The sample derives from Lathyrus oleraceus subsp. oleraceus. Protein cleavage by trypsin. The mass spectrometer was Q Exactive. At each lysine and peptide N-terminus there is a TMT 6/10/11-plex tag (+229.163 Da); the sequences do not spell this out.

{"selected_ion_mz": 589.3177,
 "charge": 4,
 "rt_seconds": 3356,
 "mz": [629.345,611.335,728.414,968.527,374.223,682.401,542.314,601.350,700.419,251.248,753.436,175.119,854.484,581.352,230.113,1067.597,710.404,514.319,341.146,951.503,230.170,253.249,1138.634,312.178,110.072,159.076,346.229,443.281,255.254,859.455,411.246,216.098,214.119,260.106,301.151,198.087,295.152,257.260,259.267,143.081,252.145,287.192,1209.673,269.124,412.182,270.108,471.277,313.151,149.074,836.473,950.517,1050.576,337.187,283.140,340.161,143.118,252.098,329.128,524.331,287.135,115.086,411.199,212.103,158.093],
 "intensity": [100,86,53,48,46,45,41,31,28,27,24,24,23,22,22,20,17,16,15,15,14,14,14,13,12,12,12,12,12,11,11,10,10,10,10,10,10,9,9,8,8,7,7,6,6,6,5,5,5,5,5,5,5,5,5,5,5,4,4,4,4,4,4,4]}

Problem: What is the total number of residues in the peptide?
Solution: It contains 22 residues.

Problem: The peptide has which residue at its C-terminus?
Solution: R = arginine.

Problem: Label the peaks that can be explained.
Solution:
175.119,y1 +R
312.178,y2 +H
411.246,y3 +V
524.331,y4 +L
581.352,y5 +G
682.401,y6 +T
753.436,y7 +A
854.484,y8 +T
968.527,y9 +N
1067.597,y10 +V
1138.634,y11 +A
1209.673,y12 +A
287.192,b1 +G
374.223,b2 +S
471.277,b3 +P
542.314,b4 +A
629.345,b5 +S
728.414,b6 +V
859.455,b7 +M
158.093,y1-NH3
295.152,y2-NH3
836.473,y8-H2O
950.517,y9-H2O
951.503,y9-NH3
1050.576,y10-NH3
611.335,b5-H2O
710.404,b6-H2O
346.229,a2
443.281,a3
514.319,a4
601.350,a5
700.419,a6
115.086,int(AA-CO)
143.081,int(AA)
159.076,int(AS)
198.087,int(QS-H2O)
212.103,int(SAA-H2O)
214.119,int(VN)
216.098,int(QS)
230.113,int(SAA)
260.106,int(MQ)
269.124,int(QSA-H2O)
287.135,int(QSA)
301.151,int(SAAA)
110.072,H immonium
230.170,whole tag

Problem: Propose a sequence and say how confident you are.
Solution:
1. GSPASVMQSAAAVNTATGLVHR (confidence 99%)